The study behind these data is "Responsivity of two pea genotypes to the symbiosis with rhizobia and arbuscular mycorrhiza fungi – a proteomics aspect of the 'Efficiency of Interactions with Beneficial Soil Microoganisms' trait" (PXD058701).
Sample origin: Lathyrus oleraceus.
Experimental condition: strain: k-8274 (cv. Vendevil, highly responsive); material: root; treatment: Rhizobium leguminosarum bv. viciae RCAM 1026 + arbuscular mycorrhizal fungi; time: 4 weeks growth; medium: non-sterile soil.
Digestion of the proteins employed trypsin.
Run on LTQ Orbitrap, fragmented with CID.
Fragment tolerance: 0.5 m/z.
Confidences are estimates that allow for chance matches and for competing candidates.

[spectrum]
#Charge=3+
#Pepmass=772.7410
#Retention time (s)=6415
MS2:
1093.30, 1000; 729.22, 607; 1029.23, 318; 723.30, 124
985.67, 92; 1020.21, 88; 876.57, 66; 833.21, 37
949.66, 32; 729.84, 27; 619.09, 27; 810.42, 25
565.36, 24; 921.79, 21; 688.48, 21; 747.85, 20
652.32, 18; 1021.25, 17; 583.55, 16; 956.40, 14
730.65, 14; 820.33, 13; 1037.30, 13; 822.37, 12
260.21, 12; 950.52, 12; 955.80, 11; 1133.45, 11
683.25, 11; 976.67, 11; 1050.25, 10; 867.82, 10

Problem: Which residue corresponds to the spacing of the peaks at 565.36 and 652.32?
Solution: Subtraction gives 86.96, which matches the residue mass of serine (S) (87.03).

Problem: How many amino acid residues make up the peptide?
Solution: Length: 22 residues.

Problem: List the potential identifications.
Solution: AKPAVEDVNQLAEEGLSFASKI
Assignment confidence: 99%
Other candidates: none found

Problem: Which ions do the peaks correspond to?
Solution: 260.21 -> y2, 565.36 -> y5, 619.09 -> b12 2+, 652.32 -> y6, 723.30 -> b21-H2O 3+, 729.22 -> b21 3+, 747.85 -> b14 2+, 810.42 -> b8, 833.21 -> b16 2+, 876.57 -> b17 2+, 985.67 -> b19 2+, 1020.21 -> b20-H2O 2+, 1029.23 -> b20 2+, 1093.30 -> b21 2+

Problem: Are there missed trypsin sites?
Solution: 1, after K21.

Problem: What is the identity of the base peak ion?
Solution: Peak m/z 1093.30 -> b21 2+: the first 21 residues (AKPAVEDVNQLAEEGLSFASK), charge 2+.